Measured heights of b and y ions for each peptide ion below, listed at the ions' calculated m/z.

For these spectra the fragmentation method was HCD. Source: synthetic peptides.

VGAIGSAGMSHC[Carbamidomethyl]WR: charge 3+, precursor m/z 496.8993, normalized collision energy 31
<pre>
157.097 -> 473 "b_2"
175.119 -> 576 "y_1"
228.134 -> 447 "b_3"
438.684 -> 51 "y_6^2"
467.195 -> 292 "y_7^2"
502.713 -> 310 "y_8^2"
521.229 -> 183 "y_3"
546.229 -> 312 "y_9^2"
574.740 -> 999 "y_10^2"
631.282 -> 298 "y_11^2"
658.288 -> 166 "y_4"
695.311 -> 290 "y_13^2"
745.320 -> 446 "y_5"
933.382 -> 437 "y_7"
1004.419 -> 104 "y_8"
1091.451 -> 79 "y_9"
1148.472 -> 332 "y_10"
</pre>

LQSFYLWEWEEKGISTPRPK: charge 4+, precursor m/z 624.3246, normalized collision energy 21
<pre>
242.150 -> 388 "b_2"
249.163 -> 21 "y_4^2"
329.182 -> 39 "b_3"
343.203 -> 25 "y_6^2"
476.250 -> 20 "b_4"
476.593 -> 66 "y_12^3"
497.319 -> 94 "y_4"
519.607 -> 48 "y_13^3"
556.825 -> 31 "y_10^2"
581.634 -> 143 "y_14^3"
598.367 -> 16 "y_5"
619.328 -> 84 "y_15^3"
621.346 -> 119 "y_11^2"
639.314 -> 46 "b_5"
673.683 -> 131 "y_16^3"
685.399 -> 75 "y_6"
714.386 -> 280 "y_12^2"
722.705 -> 79 "y_17^3"
751.716 -> 999 "y_18^3"
752.398 -> 956 "b_6"
778.907 -> 235 "y_13^2"
794.402 -> 84 "y_19^3"
848.904 -> 21 "b_13^2"
871.947 -> 185 "y_14^2"
928.489 -> 82 "y_15^2"
938.477 -> 21 "b_7"
1010.020 -> 44 "y_16^2"
</pre>

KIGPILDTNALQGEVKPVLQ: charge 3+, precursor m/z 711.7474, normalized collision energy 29
<pre>
147.076 -> 999 "y_1"
242.186 -> 57 "b_2"
260.160 -> 201 "y_2"
456.282 -> 185 "y_4"
476.777 -> 90 "b_9^2"
509.345 -> 100 "b_5"
512.295 -> 359 "b_10^2"
568.837 -> 69 "b_11^2"
584.377 -> 176 "y_5"
622.429 -> 93 "b_6"
683.445 -> 115 "y_6"
725.899 -> 78 "b_14^2"
869.509 -> 570 "y_8"
937.541 -> 290 "b_18^2"
952.546 -> 195 "b_9"
994.083 -> 210 "b_19^2"
997.568 -> 200 "y_9"
1023.583 -> 744 "b_10"
1136.667 -> 334 "b_11"
1264.726 -> 70 "b_12"
</pre>

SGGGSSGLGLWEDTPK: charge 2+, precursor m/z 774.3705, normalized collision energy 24
<pre>
145.061 -> 35 "b_2"
147.113 -> 23 "y_1"
202.082 -> 51 "b_3"
244.166 -> 297 "y_2"
259.104 -> 143 "b_4"
345.213 -> 147 "y_3"
346.136 -> 141 "b_5"
433.168 -> 57 "b_6"
460.240 -> 113 "y_4"
490.189 -> 60 "b_7"
529.779 -> 7 "y_9^2"
558.290 -> 5 "y_10^2"
589.283 -> 235 "y_5"
601.806 -> 26 "y_11^2"
603.273 -> 209 "b_8"
645.322 -> 27 "y_12^2"
660.295 -> 54 "b_9"
673.833 -> 38 "y_13^2"
702.344 -> 87 "y_14^2"
730.854 -> 52 "y_15^2"
773.379 -> 115 "b_10"
775.362 -> 509 "y_6"
888.446 -> 145 "y_7"
945.468 -> 999 "y_8"
959.458 -> 53 "b_11"
1058.552 -> 181 "y_9"
1088.501 -> 28 "b_12"
1115.573 -> 411 "y_10"
1202.605 -> 355 "y_11"
1289.637 -> 104 "y_12"
1304.575 -> 67 "b_14"
1346.659 -> 25 "y_13"
1401.628 -> 2 "b_15"
1403.680 -> 15 "y_14"
</pre>

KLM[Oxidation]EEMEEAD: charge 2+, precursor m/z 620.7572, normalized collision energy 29
<pre>
134.045 -> 651 "y_1"
205.082 -> 945 "y_2"
242.186 -> 38 "b_2"
324.157 -> 16 "b_5^2"
334.124 -> 67 "y_3"
389.222 -> 148 "b_3"
389.677 -> 23 "b_6^2"
454.199 -> 138 "b_7^2"
463.167 -> 27 "y_4"
518.264 -> 88 "b_4"
518.720 -> 85 "b_8^2"
647.307 -> 394 "b_5"
778.347 -> 619 "b_6"
907.390 -> 837 "b_7"
1036.433 -> 999 "b_8"
1107.470 -> 65 "b_9"
</pre>